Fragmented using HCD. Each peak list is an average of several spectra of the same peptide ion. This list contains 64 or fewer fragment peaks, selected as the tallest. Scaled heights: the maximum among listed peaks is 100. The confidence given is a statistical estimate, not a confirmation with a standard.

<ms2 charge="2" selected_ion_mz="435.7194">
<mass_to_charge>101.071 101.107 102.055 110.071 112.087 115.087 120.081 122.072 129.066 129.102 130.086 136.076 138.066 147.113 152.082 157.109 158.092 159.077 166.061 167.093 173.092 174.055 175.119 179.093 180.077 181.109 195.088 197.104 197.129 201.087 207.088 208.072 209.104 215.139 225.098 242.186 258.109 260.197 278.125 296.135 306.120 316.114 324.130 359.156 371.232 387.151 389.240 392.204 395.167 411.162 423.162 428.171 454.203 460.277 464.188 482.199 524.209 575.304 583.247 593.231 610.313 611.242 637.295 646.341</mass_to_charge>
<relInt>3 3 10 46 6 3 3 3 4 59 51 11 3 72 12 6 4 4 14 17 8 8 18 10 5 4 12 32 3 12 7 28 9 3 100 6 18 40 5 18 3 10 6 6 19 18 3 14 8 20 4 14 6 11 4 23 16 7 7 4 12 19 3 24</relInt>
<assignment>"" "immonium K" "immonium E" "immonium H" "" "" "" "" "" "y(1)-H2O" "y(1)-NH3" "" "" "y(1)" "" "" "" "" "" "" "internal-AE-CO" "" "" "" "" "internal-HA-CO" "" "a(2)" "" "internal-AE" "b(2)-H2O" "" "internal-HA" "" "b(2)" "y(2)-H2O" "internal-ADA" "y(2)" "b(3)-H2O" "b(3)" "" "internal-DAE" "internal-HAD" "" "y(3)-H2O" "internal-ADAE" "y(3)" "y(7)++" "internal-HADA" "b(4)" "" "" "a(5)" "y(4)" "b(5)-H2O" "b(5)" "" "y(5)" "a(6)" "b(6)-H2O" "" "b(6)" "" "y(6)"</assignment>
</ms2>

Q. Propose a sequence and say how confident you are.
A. SHADAELK
Estimated confidence: very strong, 99%

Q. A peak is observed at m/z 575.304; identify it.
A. m/z 575.304 is identified as y(5), representing the last 5 residues (DAELK), charge 1+.

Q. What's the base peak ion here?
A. m/z 225.098 is labelled b(2), which refers to the first 2 residues (SH), charge 1+.

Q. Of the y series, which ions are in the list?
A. y1, y2, y3, y4, y5, y6 and y7.

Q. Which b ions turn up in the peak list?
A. b2, b3, b4, b5 and b6.